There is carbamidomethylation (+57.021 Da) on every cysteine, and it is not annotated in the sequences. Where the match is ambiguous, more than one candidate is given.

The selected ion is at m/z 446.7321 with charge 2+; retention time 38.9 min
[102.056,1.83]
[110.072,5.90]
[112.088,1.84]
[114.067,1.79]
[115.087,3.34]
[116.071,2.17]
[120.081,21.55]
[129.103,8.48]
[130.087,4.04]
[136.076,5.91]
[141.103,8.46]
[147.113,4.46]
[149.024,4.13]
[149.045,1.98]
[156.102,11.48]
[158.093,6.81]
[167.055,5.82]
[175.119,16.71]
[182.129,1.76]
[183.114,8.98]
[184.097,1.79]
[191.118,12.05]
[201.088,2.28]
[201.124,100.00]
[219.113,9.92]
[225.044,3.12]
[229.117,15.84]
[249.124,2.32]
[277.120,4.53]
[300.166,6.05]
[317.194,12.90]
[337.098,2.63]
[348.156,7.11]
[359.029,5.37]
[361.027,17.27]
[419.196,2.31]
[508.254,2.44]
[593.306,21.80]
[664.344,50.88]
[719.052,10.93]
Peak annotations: 201.124: a2; 664.344: y6; 593.306: y5; 120.081: immonium F; 175.119: y1; 229.117: b2; 317.194: y3; 191.118: internal AF-CO; 219.113: internal AF; 348.156: internal AFE; 158.093: y1-NH3; 300.166: y3-NH3; 277.120: internal FE; 249.124: internal FE-CO; 419.196: internal AFEA; 201.088: internal EA; 112.088: immonium R-NH3; 102.056: immonium E
Peptide: DIAFEAAR [high]
Calculated mass: 891.4450 Da | Precursor mass error: +5.2 ppm | Share of listed intensity explained: 71% | Cleavages seen: 4 of 7 | Measured neutral mass: 891.450 Da | Residues whose order the peaks leave open: D1-I2, F4-E5

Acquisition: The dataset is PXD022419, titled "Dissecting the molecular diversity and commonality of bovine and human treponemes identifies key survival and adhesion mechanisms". Conditions of this sample: material: cell pellet. Enzymatic digestion was performed using trypsin. Spectrometer: Q Exactive.